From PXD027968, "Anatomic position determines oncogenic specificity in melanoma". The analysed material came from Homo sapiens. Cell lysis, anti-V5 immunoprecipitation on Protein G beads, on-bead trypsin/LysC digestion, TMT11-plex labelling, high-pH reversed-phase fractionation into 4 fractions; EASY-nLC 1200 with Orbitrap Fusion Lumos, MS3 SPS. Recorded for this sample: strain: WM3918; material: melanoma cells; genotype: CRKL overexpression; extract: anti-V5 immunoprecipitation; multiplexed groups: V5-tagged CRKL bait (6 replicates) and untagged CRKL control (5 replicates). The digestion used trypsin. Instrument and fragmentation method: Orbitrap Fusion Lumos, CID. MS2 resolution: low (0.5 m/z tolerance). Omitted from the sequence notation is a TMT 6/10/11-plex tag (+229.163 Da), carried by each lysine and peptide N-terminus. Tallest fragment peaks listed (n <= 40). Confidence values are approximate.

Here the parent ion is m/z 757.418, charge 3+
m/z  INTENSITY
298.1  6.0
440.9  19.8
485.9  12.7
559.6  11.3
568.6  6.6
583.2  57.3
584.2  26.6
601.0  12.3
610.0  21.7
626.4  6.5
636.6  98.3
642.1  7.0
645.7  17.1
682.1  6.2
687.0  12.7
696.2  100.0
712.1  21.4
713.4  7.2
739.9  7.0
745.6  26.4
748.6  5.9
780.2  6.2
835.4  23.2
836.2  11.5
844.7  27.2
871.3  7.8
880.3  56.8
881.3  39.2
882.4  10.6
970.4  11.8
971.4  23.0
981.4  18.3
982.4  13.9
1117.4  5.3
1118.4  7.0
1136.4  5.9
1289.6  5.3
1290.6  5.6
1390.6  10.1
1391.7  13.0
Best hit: LAWVGDVFTATPAEPRPLT (confidence 99%)
Monoisotopic mass: 2269.2310 Da
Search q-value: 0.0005
Protein match: Protein PRRC2A (PRRC2A, P48634)
Protein positions: 789-807
Observed mass: 2269.232 Da
Termini: one end was not made by the enzyme
Order not fixed by the main ion series: L1-D6, P12-A13, P15-R16, P17-T19
Ion assignments: b(11)^2 (696.2) | b(10)-H2O^2 (636.6) | y(5) (583.2) | y(8) (880.3) | y(8) 13C (881.3) | b(14)^2 (844.7) | y(5) 13C (584.2) | b(14)-H2O^2 (835.4) | b(16)^2 (971.4) | b(9)^2 (610.0) | y(6) (712.1) | y(8)^2 (440.9) | y(9) (981.4) | b(10)^2 (645.7) | y(9) 13C (982.4) | b(7)^2 (485.9) | b(11)-H2O^2 (687.0) | b(7) (970.4) | b(11) (1390.6) | b(6) (871.3) | y(11)-NH3 (1136.4) | b(8) (1117.4) | b(10) (1289.6)